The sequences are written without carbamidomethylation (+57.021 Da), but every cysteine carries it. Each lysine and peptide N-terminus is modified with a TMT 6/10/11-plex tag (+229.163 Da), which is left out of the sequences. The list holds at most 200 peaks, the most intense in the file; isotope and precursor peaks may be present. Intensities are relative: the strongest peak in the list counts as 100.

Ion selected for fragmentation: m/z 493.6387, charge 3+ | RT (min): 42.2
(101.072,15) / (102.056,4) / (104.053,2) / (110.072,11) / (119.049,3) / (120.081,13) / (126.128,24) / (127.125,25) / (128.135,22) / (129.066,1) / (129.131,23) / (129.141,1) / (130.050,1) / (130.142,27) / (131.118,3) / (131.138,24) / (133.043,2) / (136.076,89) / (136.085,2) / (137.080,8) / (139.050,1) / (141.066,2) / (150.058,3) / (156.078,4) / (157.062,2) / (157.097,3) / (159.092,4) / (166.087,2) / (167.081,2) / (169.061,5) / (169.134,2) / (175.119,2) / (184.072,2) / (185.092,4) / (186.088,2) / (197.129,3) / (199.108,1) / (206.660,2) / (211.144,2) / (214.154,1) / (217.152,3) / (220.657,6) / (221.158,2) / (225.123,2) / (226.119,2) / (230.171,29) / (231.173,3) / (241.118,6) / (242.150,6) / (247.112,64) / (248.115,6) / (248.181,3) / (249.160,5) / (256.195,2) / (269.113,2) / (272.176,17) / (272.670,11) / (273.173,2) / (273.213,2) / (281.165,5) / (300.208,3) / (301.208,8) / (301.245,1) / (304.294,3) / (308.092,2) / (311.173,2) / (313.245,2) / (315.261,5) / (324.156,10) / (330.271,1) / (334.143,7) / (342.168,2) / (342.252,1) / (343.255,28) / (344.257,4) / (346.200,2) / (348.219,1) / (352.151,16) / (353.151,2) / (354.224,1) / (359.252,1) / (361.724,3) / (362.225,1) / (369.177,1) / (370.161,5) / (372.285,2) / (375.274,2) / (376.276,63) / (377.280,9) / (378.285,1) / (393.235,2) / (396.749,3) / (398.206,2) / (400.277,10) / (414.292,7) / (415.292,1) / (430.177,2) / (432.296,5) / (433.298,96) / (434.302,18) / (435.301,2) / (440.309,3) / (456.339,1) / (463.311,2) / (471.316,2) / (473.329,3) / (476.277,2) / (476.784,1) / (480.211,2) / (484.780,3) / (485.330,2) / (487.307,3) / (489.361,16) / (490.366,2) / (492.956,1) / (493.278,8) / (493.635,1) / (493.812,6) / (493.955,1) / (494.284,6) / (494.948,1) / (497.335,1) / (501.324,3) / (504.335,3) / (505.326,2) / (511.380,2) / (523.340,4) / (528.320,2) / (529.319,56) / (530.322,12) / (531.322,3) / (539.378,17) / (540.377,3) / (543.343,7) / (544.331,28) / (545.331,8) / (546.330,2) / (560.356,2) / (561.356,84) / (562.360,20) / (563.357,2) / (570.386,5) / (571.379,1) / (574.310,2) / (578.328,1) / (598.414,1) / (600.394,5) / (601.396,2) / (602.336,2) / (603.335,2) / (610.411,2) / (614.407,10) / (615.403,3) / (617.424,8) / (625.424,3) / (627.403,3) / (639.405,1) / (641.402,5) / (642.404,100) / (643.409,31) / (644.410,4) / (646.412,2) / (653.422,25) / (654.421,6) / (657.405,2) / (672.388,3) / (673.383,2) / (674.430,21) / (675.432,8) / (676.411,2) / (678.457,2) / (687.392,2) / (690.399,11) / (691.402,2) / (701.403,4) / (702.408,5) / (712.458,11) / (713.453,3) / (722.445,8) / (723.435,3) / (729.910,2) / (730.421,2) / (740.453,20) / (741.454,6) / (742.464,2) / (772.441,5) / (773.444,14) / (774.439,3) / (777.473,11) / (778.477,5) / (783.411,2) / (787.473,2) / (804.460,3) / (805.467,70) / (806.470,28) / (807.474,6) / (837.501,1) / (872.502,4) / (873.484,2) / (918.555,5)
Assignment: AVELYIQGK
Probability correct: 99%
Mods: only the fixed ones
Elemental formula: C63[13C]8H117N13[15N]2O18
Monoisotopic mass: 1477.8910 Da
Error: +2.2 ppm
Explained intensity: 60%
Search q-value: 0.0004
From protein: Voltage-dependent calcium channel subunit alpha-2/delta-1 (Cacna2d1, P54290)
Location: 785-793
Measured neutral mass: 1477.894 Da
Order not fixed by the main ion series: none
Fragment matches: {"642.404": "b4", "433.298": "y2", "136.076": "Imm-Y", "561.356": "y3", "805.467": "b5", "376.276": "y1", "529.319": "b3", "643.409": "b4 isotope", "230.171": "tag ion", "544.331": "y3-NH3", "806.470": "b5 isotope", "130.142": "reporter ion", "127.125": "reporter ion", "126.128": "reporter ion", "131.138": "reporter ion", "129.131": "reporter ion", "128.135": "reporter ion", "562.360": "y3 isotope", "434.302": "y2 isotope", "101.072": "Imm-Q", "530.322": "b3 isotope", "272.670": "y3-NH3++", "777.473": "a5", "614.407": "a4", "400.277": "b2", "377.280": "y1 isotope", "301.208": "b1", "545.331": "y3-NH3 isotope", "137.080": "Imm-Y isotope", "543.343": "y3-H2O", "242.150": "int(IQ)", "807.474": "b5 2nd isotope", "778.477": "a5 isotope", "918.555": "b6", "644.410": "b4 2nd isotope", "102.056": "Imm-E", "501.324": "a3", "217.152": "y2++", "531.322": "b3 2nd isotope", "231.173": "tag ion isotope", "435.301": "y2 2nd isotope", "273.213": "a1", "372.285": "a2", "273.173": "y3-NH3++ isotope", "186.088": "int(QG)", "546.330": "y3-NH3 2nd isotope", "214.154": "int(IQ-CO)", "129.141": "reporter ion", "378.285": "y1 2nd isotope", "493.635": "parent+++", "837.501": "y5", "359.252": "y1-NH3"}

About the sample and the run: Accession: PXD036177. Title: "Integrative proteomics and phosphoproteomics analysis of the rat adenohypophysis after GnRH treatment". The biological source of the sample is Rattus norvegicus. Conditions of this sample: material: adenohypophysis; multiplexed conditions: negative control and GnRH (gonadorelin) treated. enzyme=trypsin. Acquisition: HCD on Q Exactive HF.